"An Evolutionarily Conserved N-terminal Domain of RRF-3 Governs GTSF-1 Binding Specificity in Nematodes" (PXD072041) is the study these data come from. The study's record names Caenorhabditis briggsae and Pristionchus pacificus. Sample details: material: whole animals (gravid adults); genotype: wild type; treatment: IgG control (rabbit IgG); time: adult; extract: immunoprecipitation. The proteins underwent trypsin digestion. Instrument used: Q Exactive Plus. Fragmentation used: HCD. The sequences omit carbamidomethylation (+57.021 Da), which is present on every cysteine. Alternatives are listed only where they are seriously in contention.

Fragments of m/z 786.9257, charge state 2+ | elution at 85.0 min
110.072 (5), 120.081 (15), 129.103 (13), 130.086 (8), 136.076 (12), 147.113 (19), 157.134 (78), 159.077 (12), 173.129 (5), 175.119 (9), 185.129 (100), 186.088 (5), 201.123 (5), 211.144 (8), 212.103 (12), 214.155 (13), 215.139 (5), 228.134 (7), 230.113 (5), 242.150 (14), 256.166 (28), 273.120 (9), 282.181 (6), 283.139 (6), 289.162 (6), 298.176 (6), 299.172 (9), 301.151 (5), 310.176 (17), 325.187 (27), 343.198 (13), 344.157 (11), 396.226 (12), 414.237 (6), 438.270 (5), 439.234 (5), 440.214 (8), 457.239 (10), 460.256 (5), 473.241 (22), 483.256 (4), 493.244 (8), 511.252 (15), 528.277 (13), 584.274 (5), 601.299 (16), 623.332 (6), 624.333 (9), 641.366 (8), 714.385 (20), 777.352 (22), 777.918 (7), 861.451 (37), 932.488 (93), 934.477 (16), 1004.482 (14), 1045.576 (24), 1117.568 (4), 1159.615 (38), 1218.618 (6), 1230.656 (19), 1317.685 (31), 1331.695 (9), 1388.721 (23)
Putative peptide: ALASANIAFLQYYK (confidence 99%)
Modifications: none
Chemical formula: C75H113N17O20
Mass error: +1.3 ppm
Explained intensity: 82%
Taxon: Pristionchus pacificus
Neutral mass: 1571.837 Da
Residues whose order the peaks leave open: A1-L2
Labelled peaks: 185.129 b2, 932.488 y7, 157.134 a2, 1159.615 y9, 861.451 y6, 1317.685 y11, 256.166 b3, 325.187 b4-H2O, 1045.576 y8, 1388.721 y12, 473.241 y3, 714.385 y5, 1230.656 y10, 147.113 y1, 310.176 y2, 601.299 y4, 511.252 b6-NH3, 120.081 imm(F), 242.150 int. LQ, 343.198 b4, 214.155 int. LQ-CO, 129.103 y1-H2O, 528.277 b6, 159.077 int. AS, 136.076 imm(Y), 396.226 b5-H2O, 212.103 int. ASA-H2O, 344.157 int. ASAN, 624.333 b7-NH3, 273.120 int. SAN, 299.172 int. ANI, 641.366 b7, 130.086 y1-NH3, 777.918 parent-H2O^2, 228.134 int. NI, 414.237 b5, 584.274 y4-NH3, 230.113 int. ASA, 460.256 int. AFLQ, 186.088 int. AN